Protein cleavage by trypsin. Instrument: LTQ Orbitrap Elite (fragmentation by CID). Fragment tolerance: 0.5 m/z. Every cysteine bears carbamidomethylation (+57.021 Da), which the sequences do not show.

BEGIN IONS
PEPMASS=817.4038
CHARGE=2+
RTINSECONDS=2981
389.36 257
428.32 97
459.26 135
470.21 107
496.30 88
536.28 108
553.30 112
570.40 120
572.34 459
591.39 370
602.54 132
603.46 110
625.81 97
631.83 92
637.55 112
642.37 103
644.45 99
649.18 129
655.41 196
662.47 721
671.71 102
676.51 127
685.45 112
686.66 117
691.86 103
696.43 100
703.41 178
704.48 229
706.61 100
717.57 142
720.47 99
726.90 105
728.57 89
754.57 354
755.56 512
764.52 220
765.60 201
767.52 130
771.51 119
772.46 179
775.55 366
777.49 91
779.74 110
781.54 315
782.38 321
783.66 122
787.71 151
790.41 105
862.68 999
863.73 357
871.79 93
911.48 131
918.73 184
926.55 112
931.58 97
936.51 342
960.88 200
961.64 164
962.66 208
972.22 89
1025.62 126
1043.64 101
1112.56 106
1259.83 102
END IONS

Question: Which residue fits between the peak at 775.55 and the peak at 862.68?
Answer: They sit 87.13 apart, and that matches serine (S) (residue mass 87.03).

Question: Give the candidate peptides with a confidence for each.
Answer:
1. ELNSDNVSLASDLTR - 99%

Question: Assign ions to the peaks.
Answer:
389.36	y3
591.39	y5
644.45	y6-H2O
655.41	b6-H2O
662.47	y6
696.43	y13^2
772.46	b7
775.55	y7
862.68	y8
863.73	y8 isotope
961.64	y9
1025.62	b10-H2O
1043.64	b10
1112.56	b11-H2O

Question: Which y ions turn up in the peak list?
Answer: y3, y5, y6, y7, y8, y9 and y13.